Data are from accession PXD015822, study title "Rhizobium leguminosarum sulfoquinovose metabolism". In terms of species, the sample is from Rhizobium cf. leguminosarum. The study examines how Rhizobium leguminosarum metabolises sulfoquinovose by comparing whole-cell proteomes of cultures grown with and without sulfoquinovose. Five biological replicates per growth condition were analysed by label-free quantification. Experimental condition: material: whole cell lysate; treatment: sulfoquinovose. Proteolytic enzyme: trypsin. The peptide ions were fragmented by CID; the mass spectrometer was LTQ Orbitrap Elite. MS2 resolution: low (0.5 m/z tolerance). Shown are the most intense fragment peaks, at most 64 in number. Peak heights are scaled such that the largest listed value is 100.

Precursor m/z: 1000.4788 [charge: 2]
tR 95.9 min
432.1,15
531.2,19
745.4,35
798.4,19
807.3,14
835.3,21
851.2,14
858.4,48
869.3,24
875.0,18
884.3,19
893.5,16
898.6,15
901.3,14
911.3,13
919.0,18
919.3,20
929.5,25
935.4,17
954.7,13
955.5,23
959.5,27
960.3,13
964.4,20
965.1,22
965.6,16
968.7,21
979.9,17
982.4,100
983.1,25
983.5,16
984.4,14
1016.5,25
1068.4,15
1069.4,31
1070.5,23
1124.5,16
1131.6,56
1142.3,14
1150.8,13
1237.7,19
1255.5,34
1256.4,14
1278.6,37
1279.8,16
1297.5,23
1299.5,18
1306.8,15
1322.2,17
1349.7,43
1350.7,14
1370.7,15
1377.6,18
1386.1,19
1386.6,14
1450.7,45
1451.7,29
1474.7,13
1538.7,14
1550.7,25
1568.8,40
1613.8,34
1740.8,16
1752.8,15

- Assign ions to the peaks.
  531.2,y5
745.4,y7 +DV
858.4,y8 +I
929.5,y9 +A
1016.5,y10 +S
1131.6,y11 +D
1278.6,y12 +M[Oxidation]
1349.7,y13 +A
1450.7,y14 +T
1613.8,y15 +Y
893.5,y17 2+ +TA
869.3,b8
1255.5,b12
1370.7,b13 +D
1568.8,b15 +VV
1740.8,b17 +GD
1124.5,b11-H2O
1550.7,b15-H2O
1256.4,b12 isotope
1279.8,y12 isotope
1350.7,y13 isotope
1451.7,y14 isotope

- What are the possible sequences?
  VDTAYTAM[Oxidation]DSAIDVVGDIK
Confidence: confident, 99%

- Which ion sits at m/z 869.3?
  m/z 869.3 represents b8, namely the first 8 residues (VDTAYTAM), charge 1+.

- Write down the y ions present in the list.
  y5, y7, y8, y9, y10, y11, y12, y13, y14, y15 and y17.